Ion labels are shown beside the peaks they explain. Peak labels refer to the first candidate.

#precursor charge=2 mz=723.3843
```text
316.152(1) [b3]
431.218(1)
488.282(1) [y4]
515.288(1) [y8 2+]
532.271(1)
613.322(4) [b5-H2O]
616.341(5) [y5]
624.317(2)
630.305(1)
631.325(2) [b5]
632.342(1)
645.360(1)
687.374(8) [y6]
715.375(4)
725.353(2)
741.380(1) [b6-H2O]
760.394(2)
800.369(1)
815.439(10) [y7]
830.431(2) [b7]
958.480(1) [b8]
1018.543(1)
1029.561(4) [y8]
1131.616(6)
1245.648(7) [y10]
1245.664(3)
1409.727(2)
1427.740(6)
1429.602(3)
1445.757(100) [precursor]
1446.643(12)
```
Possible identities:
#1 TVDTK[+86.0368]QAQELAR, probability 0.90
PTMs: hydroxyisobutyrylation on K5
Calculated monoisotopic mass: 1444.7522 Da
Matched intensity: 75%
Bond coverage: 7 of 11
Protein match: GTPase KRas (Kras, P32883)
Measured neutral mass: 1444.754 Da
Stretches of unproven order: T1-V2, E9-R12

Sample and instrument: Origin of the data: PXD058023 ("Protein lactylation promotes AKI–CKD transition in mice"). Taxonomy: Mus musculus. Sample conditions: material: kidney. The peptides come from proteins digested with trypsin. The data come from timsTOF Pro. Fragment peaks have been charge-reduced to 1+ wherever their charge could be determined.